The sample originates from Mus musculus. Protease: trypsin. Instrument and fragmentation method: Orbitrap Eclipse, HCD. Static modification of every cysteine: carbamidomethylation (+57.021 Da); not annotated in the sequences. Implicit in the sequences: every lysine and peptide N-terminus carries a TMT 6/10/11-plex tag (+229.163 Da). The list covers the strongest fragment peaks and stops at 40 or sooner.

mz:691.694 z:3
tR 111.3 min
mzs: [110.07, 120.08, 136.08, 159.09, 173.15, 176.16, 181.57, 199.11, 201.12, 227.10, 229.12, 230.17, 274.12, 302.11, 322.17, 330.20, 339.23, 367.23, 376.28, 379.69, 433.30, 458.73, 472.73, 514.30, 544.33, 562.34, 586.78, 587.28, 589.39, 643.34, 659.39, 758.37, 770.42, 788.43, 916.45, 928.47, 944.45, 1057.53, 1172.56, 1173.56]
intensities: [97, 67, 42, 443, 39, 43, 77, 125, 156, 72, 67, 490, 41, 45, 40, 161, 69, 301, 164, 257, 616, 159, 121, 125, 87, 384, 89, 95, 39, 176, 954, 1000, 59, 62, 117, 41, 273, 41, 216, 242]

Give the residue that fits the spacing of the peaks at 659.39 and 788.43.
The residue matching the gap of 129.04 is glutamate (E), residue mass 129.04.

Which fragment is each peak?
376.28 -> y1 +K | 433.30 -> y2 +G | 562.34 -> y3 +E | 659.39 -> y4 +P | 330.20 -> y4^2 | 788.43 -> y5 +E | 367.23 -> b1 +H | 514.30 -> b2 +F | 643.34 -> b3 +E | 322.17 -> b3^2 | 758.37 -> b4 +D | 379.69 -> b4^2 | 944.45 -> b5 +W | 472.73 -> b5^2 | 1057.53 -> b6 +I | 1172.56 -> b7 +D | 586.78 -> b7^2 | 544.33 -> y3-H2O | 770.42 -> y5-H2O | 339.23 -> a1 | 916.45 -> a5 | 199.11 -> int. EP-CO | 201.12 -> int. ID-CO | 227.10 -> int. EP | 229.12 -> int. ID | 274.12 -> int. DW-CO | 302.11 -> int. DW | 110.07 -> immonium H | 120.08 -> immonium F | 159.09 -> immonium W | 230.17 -> whole tag | 587.28 -> b7^2 iso1 | 1173.56 -> b7 iso1

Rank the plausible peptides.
{"HFEDWIDLEPEGK": 0.99}

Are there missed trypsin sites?
Zero.